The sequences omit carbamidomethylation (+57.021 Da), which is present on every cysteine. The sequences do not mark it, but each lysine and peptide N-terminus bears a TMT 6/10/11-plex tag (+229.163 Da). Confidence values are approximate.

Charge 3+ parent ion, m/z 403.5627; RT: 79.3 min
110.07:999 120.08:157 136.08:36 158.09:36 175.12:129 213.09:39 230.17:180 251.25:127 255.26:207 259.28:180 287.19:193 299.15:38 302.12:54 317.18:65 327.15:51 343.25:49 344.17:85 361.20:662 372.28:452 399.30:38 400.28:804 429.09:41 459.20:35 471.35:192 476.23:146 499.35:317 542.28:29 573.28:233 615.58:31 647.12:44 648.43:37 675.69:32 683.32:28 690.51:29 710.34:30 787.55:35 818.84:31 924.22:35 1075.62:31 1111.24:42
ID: GLVHPDWR (0.99)
Precursor error: -0.2 ppm | Explained intensity: 77% | Bond coverage: 7 of 7 | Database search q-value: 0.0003 | From protein: HECT-type E3 ubiquitin transferase (MGAL_10B066880, A0A8B6G1D3) | Precursor neutral mass: 1207.666 Da | Order not shown by the fragments: none
Peak annotations:
110.07:999(imm(H)) 120.08:157(n/a) 136.08:36(n/a) 158.09:36(y1-NH3) 175.12:129(y1) 213.09:39(int(PD)) 230.17:180(cleaved tag) 251.25:127(n/a) 255.26:207(n/a) 259.28:180(n/a) 287.19:193(b1) 299.15:38(n/a) 302.12:54(int(DW)) 317.18:65(n/a) 327.15:51(n/a) 343.25:49(n/a) 344.17:85(y2-NH3) 361.20:662(y2) 372.28:452(a2) 399.30:38(n/a) 400.28:804(b2) 429.09:41(n/a) 459.20:35(y3-NH3) 471.35:192(a3) 476.23:146(y3) 499.35:317(b3) 542.28:29(n/a) 573.28:233(y4) 615.58:31(n/a) 647.12:44(n/a) 648.43:37(n/a) 675.69:32(n/a) 683.32:28(n/a) 690.51:29(n/a) 710.34:30(y5) 787.55:35(n/a) 818.84:31(n/a) 924.22:35(n/a) 1075.62:31(n/a) 1111.24:42(n/a)

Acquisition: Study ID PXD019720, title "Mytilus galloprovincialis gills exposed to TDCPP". The origin of the sample is Mytilus galloprovincialis. Recorded for this sample: run type: fraction series; material: gills; mixed conditions: control, solvent control (acetone) and TDCPP 10 µg/L at 7 and 28 days; extract: high pH reversed-phase peptide fraction; fraction: fraction 6. The protease used was trypsin. Instrument: LTQ Orbitrap Elite.